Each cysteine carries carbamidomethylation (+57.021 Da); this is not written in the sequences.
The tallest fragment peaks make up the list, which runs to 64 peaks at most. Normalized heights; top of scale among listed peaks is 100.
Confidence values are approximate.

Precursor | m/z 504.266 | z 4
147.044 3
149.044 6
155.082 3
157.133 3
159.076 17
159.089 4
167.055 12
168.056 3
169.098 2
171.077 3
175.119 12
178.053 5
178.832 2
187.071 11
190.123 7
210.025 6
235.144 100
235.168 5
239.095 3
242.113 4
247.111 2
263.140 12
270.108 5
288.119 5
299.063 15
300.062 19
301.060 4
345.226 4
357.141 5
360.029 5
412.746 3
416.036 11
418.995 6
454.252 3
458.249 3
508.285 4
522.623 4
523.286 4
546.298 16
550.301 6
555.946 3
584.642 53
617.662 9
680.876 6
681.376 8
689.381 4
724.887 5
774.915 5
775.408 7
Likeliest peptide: YVDATSPWRNPLRWPR, almost certain, 99%
Modifications: none
Elemental formula: C93H136N28O23
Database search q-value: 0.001
Species: Leishmania tarentolae
Order not fixed by the main ion series: T5-S6, P7-N10, P11-R13, W14-P15
Fragment matches: 235.14 = a2, 584.64 = y14+++, 159.08 = int. DA-CO, 546.30 = y13+++, 263.14 = b2, 175.12 = y1, 187.07 = int. DA, 617.66 = y15+++, 681.38 = y10-NH3++ 13C, 680.88 = y10-NH3++, 774.92 = y12-NH3++, 288.12 = int. DAT, 270.11 = int. DAT-H2O, 522.62 = y12+++, 689.38 = y10++, 159.09 = imm. W, 458.25 = y3, 412.75 = y6++

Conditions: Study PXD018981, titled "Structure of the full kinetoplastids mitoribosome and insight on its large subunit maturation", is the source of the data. Organisms in this study: Leishmania tarentolae and Trypanosoma cruzi cruzi. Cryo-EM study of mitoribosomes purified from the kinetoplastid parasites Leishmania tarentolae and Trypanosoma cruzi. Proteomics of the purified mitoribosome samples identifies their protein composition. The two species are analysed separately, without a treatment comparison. Proteins precipitated in cold ammonium acetate/methanol, digested with trypsin, analysed by nanoLC-MS/MS on a Q Exactive Plus with EASY-nanoLC 1000, label-free. Proteolysis was carried out with trypsin. Which fragmentation method? HCD.